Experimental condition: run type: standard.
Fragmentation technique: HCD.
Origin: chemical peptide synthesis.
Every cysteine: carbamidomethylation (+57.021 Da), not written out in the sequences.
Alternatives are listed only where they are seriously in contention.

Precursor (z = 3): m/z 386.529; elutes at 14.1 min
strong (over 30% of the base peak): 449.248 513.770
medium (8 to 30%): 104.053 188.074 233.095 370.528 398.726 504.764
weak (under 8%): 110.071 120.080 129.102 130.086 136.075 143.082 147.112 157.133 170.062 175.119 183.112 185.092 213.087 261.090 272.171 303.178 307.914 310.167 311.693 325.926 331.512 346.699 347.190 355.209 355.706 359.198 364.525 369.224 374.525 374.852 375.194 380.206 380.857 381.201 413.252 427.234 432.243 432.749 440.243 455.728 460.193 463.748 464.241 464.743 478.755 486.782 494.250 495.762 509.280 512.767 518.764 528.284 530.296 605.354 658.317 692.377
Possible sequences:
- METSSPRPPR, 99%
Mods: none
Cleavages seen: 8 of 9
Stretches of unproven order: P6-R7
Peak assignments: imm(M) 104.053 | y1 175.119 | internal SP 185.092 | a2 233.095 | b2 261.090 | y2 272.171 | y5-NH3 2+ 303.178 | y5 2+ 311.693 | y6-NH3 2+ 346.699 | y6 2+ 355.209 | y3 369.224 | prec-NH3 3+ 380.857 | y7 2+ 398.726 | y8-H2O 2+ 440.243 | y8 2+ 449.248 | y9-H2O 2+ 504.764 | y9 2+ 513.770 | y5-NH3 605.354 | y6-NH3 692.377